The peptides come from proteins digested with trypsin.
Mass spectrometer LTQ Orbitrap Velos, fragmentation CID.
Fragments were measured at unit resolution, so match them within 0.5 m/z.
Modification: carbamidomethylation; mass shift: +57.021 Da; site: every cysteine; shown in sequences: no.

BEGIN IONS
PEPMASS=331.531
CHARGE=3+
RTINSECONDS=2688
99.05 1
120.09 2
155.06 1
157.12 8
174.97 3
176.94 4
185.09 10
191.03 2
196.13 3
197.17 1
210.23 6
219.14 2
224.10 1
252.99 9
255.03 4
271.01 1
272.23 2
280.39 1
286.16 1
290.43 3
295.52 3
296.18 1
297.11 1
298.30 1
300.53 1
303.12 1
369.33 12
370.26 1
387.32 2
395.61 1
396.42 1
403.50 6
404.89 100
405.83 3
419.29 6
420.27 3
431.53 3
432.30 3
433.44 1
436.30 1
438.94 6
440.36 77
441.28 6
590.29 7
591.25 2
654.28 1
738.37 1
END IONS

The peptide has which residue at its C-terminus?
Lysine (K).

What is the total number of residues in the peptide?
Number of residues: 9.

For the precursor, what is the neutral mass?
991.571 Da [(m/z − 1.00728) × 3].

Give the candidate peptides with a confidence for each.
LAAFGQLHK[Label:13C(6)15N(2)], firm, 98%

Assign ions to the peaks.
157.12 = a2, 185.09 = b2, 295.52 = y5(2+), 369.33 = y6(2+), 387.32 = y3-H2O, 404.89 = y7(2+), 440.36 = y8(2+), 590.29 = y5, 591.25 = y5+i

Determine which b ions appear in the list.
b2.

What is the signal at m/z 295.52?
The peak at m/z 295.52 is the ion y5(2+), which here means the last 5 residues (GQLHK), charge 2+.

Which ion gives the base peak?
m/z 404.89 is identified as y7(2+), representing the last 7 residues (AFGQLHK), charge 2+.